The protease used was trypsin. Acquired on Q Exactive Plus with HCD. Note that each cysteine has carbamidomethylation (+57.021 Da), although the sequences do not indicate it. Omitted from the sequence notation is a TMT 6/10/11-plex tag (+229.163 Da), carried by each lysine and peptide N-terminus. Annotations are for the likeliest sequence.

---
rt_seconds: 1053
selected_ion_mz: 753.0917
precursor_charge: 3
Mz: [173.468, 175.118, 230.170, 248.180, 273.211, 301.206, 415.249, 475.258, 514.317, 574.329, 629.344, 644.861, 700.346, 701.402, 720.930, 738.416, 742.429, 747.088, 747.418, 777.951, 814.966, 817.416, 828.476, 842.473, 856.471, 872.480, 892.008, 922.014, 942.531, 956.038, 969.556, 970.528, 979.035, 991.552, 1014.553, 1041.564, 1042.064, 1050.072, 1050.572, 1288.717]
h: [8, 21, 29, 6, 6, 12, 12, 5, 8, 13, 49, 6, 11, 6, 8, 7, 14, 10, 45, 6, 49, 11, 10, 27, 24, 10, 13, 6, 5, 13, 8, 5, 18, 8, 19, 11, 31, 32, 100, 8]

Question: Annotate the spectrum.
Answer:
m/z 175.118: y(1)
m/z 475.258: y(4)
m/z 574.329: y(5)
m/z 817.416: y(7)
m/z 1288.717: y(9)
m/z 644.861: y(9)^2
m/z 701.402: y(10)^2
m/z 814.966: y(12)^2
m/z 872.480: y(13)^2
m/z 922.014: y(14)^2
m/z 979.035: y(15)^2
m/z 301.206: b(1)
m/z 415.249: b(2)
m/z 514.317: b(3)
m/z 629.344: b(4)
m/z 742.429: b(5)
m/z 856.471: b(6)
m/z 969.556: b(7)
m/z 720.930: b(9)^2
m/z 777.951: b(10)^2
m/z 842.473: b(11)^2
m/z 892.008: b(12)^2
m/z 956.038: b(13)^2
m/z 991.552: b(14)^2
m/z 970.528: y(15)-NH3^2
m/z 273.211: a(1)
m/z 828.476: a(6)
m/z 747.088: prec-H2O^3
m/z 747.418: prec-NH3^3
m/z 230.170: tag ion

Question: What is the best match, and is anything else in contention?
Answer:
#1 ANVDLNINKNEVQATR, 0.99

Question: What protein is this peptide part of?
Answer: isopentenyl-diphosphate Delta-isomerase (CTHT_0033420, G0S5S2, Chaetomium thermophilum), residues 185 to 200.

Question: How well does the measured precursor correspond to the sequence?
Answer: Using the theoretical m/z of 753.0937, one obtains an error of -2.6 ppm.

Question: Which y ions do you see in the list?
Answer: y1, y4, y5, y7, y9, y10, y12, y13, y14 and y15.

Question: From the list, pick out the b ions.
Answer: b1, b2, b3, b4, b5, b6, b7, b9, b10, b11, b12, b13 and b14.